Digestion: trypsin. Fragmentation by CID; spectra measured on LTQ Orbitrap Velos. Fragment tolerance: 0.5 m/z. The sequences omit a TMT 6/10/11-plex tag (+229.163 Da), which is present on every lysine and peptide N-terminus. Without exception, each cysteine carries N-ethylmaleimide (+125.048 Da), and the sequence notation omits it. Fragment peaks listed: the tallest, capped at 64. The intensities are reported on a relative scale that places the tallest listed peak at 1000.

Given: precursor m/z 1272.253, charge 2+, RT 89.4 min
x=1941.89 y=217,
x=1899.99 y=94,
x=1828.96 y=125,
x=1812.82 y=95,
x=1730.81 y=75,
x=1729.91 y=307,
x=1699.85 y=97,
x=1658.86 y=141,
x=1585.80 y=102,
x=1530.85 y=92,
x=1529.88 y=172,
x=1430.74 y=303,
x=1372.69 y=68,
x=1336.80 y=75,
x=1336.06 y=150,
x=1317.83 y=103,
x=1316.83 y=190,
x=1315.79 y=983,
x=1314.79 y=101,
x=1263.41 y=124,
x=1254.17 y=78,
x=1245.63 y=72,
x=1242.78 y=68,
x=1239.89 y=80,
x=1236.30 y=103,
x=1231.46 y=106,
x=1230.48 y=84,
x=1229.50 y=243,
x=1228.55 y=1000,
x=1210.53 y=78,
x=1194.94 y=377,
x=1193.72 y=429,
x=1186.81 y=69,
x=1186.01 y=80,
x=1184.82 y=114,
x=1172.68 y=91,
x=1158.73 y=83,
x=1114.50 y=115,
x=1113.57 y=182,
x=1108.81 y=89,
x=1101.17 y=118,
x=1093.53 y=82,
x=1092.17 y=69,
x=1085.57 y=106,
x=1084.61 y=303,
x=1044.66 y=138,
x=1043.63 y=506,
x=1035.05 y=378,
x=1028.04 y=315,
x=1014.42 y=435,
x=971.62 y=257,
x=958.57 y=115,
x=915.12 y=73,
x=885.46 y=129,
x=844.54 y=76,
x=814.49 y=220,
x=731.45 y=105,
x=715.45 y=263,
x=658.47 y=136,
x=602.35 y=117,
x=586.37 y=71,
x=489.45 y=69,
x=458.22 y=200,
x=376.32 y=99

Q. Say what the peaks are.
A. 376.32: y1; 489.45: y2; 602.35: y3; 731.45: y4; 844.54: y5; 958.57: y6; 1315.79: y7; 1430.74: y8; 1529.88: y9; 1658.86: y10; 1729.91: y11; 1828.96: y12; 915.12: y12++; 1043.63: y14++; 1101.17: y15++; 458.22: b2; 586.37: b3; 715.45: b4; 814.49: b5; 885.46: b6; 1014.42: b7; 1113.57: b8; 1228.55: b9; 1585.80: b10; 1699.85: b11; 1812.82: b12; 1941.89: b13; 971.62: b13++; 1028.04: b14++; 1084.61: b15++; 1092.17: y15-H2O++; 1210.53: b9-H2O; 1263.41: prec-H2O++; 1114.50: b8 13C; 1229.50: b9 13C; 1316.83: y7 13C; 1530.85: y9 13C; 1730.81: y11 13C

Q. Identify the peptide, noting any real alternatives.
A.
1. LDQEVAEVDKNIELLK - very high

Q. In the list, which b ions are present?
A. b2, b3, b4, b5, b6, b7, b8, b9, b10, b11, b12, b13, b14 and b15.

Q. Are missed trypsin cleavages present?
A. Yes, 1: after K10.